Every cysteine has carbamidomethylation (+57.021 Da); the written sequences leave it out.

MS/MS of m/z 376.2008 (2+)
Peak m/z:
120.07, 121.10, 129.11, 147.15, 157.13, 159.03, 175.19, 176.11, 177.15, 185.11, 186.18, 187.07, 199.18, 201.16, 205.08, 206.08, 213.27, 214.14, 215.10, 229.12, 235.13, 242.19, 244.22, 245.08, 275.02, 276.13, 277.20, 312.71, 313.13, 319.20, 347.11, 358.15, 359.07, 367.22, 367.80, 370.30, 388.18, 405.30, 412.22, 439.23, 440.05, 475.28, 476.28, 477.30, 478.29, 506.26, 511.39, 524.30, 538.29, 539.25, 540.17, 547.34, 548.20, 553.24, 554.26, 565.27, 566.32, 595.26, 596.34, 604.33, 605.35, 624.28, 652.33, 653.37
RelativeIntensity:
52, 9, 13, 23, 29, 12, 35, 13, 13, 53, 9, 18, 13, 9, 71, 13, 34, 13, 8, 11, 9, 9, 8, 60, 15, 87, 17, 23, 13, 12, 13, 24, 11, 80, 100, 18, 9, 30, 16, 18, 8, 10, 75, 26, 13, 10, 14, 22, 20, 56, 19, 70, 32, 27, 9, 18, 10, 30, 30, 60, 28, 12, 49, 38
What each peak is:
ion	m/z
y1	147.15
y2	276.13
y3	439.23
y4	538.29
y5	595.26
y6	652.33
b2	157.13
b3	214.14
b4	313.13
b5	476.28
a2 or y1-H2O	129.11
p-H2O++	367.22
b5 M+1	477.30
Suggested sequence: VGGVYEK
Certainty: 99%
Share of listed intensity explained: 28% | Observed mass: 750.387 Da | Stretches of unproven order: none

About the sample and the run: The origin of the sample is Prymnesium parvum. The digesting enzyme was trypsin. The mass spectrometer used was Orbitrap Fusion, with CID as the fragmentation method. MS2 resolution: low (0.5 m/z tolerance).